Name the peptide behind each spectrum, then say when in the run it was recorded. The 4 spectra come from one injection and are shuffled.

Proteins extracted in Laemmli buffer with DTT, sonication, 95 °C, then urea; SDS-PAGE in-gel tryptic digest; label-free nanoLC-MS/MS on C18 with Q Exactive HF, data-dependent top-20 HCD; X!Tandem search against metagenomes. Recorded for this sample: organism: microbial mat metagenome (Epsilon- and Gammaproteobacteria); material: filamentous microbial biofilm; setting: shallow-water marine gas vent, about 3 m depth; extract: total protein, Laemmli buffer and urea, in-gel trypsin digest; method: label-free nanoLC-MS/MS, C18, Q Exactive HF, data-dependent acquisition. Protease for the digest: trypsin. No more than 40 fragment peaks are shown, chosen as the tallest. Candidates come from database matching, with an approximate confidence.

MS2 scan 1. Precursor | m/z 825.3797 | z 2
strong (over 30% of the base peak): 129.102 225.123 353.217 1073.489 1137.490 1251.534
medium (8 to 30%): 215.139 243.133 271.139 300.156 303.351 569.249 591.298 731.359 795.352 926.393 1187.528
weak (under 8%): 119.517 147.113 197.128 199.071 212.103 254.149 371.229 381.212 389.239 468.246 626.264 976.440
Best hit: ELGVNPNMGM[Oxidation]SDLEK
Probability correct: 0.98
Assignments: 129.102 [y1-H2O] | 147.113 [y1] | 212.103 [internal NP] | 215.139 [a2] | 225.123 [b2-H2O] | 243.133 [b2] | 271.139 [internal GVN] | 300.156 [b3] | 371.229 [y3-H2O] | 381.212 [b4-H2O] | 389.239 [y3] | 569.249 [y10^2+] | 591.298 [y5] | 626.264 [y11^2+] | 731.359 [y7-CH4SO] | 795.352 [y7] | 926.393 [y8] | 976.440 [y9-CH4SO] | 1073.489 [y10-CH4SO] | 1137.490 [y10] | 1187.528 [y11-CH4SO] | 1251.534 [y11]
Elution time: 80.0 minutes

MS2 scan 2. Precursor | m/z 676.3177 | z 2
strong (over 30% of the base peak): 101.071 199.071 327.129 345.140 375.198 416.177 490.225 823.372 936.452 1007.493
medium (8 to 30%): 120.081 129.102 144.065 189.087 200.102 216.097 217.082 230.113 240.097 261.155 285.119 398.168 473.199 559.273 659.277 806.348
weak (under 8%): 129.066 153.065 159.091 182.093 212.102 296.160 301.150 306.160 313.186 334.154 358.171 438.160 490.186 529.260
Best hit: DTQAIFWN[Deamidated]NNK
Probability correct: 0.95
Other contenders: DTQAIFWNN[Deamidated]NK (prob. 0.05)
The fragments leave the site open.
Assignments for the first candidate: 101.071 [imm Q] | 120.081 [imm F] | 129.102 [y1-H2O] | 159.091 [imm W] | 189.087 [a2] | 199.071 [b2-H2O] | 200.102 [internal QA] | 212.102 [internal TQ-H2O] | 217.082 [b2] | 230.113 [internal TQ] | 261.155 [y2] | 301.150 [internal TQA] | 306.160 [internal FW-CO] | 313.186 [internal QAI] | 327.129 [b3-H2O] | 334.154 [internal FW] | 345.140 [b3] | 358.171 [y3-NH3] | 375.198 [y3] | 398.168 [b4-H2O] | 416.177 [b4] | 473.199 [y4-NH3] | 490.225 [y4] | 529.260 [b5] | 659.277 [y5-NH3] | 806.348 [y6-NH3] | 823.372 [y6] | 936.452 [y7] | 1007.493 [y8]
Elution time: 93.0 minutes

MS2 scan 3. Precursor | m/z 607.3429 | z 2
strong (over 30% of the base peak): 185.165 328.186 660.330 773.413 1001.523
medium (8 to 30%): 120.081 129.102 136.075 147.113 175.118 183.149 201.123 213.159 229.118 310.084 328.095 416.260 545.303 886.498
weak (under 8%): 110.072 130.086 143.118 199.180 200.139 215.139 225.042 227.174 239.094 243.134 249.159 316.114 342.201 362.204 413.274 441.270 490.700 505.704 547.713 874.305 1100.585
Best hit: IVN[Deamidated]IIDVDGVR
Probability correct: 0.99
Assignments: 175.118 [y1] | 185.165 [a2] | 199.180 [internal II-CO] | 201.123 [internal N[Deamidated]I-CO] | 213.159 [b2] | 227.174 [internal II] | 229.118 [internal N[Deamidated]I] | 328.186 [b3] | 342.201 [internal N[Deamidated]II] | 413.274 [a4] | 441.270 [b4] | 545.303 [y5] | 660.330 [y6] | 773.413 [y7] | 886.498 [y8] | 1001.523 [y9] | 1100.585 [y10]
Elution time: 126.6 minutes

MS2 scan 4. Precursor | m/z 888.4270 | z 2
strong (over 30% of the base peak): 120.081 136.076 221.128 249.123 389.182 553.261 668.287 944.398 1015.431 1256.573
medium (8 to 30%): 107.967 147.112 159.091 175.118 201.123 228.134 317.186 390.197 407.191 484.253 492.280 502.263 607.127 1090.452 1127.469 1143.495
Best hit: TFTGIIQAFEN[Deamidated]YQDK
Probability correct: 0.99
Assignments: 120.081 [imm F] | 136.076 [imm Y] | 147.112 [y1] | 221.128 [a2] | 249.123 [b2] | 389.182 [b4-H2O] | 390.197 [y3] | 407.191 [b4] | 502.263 [b5-H2O] | 553.261 [y4] | 668.287 [y5] | 944.398 [y7] | 1015.431 [y8] | 1143.495 [y9] | 1256.573 [y10]
Elution time: 137.0 minutes